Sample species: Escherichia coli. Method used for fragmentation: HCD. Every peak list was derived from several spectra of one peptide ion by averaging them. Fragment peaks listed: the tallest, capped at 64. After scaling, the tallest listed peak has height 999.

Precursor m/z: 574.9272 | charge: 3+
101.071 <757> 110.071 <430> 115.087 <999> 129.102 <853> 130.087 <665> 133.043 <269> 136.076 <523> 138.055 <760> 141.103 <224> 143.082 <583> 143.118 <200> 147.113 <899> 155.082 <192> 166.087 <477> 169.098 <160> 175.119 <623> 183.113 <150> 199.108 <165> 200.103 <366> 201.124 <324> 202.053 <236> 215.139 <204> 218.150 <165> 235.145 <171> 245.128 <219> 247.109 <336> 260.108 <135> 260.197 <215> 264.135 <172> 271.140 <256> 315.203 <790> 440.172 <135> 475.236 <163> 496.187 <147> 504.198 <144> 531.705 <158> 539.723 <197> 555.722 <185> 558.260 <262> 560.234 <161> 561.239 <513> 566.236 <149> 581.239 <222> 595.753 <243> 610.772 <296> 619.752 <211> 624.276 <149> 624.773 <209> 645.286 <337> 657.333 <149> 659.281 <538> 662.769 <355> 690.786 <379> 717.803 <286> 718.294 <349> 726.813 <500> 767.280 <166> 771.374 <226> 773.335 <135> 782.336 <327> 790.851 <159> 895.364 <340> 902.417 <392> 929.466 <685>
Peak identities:
ion	m/z
y1 +K	147.113
y2 +A	218.150
y3 +P	315.203
y4 +C[+57.0215]	475.236
y8	895.364
y10^2 +SH	560.234
y11^2 +A	595.753
y12^2 +V	645.286
y13^2 +Y	726.813
y14^2 +Q	790.851
b2 +AA	143.082
b3 +Q	271.140
b12^2	624.773
y1-H2O	129.102
y1-NH3	130.087
y2-NH3	201.124
y13-H2O^2	717.803
y13-NH3^2	718.294
y14-NH3^2	782.336
b11-H2O^2	566.236
a2	115.087
internal PA-CO	141.103
internal PG	155.082
internal PA	169.098
internal AQ	200.103
internal VC[+57.0215]	260.108
imm(Q)	101.071
imm(H)	110.071
imm(C(cam))	133.043
imm(Y)	136.076
Peptide call: AAQYVASHPGEVC[+57.0215]PAK + a potassium ion in place of a proton (+37.956 Da) (site open) - 99%
From protein: Alkyl hydroperoxide reductase C (ahpC, P0AE08) | Protein positions: 154-169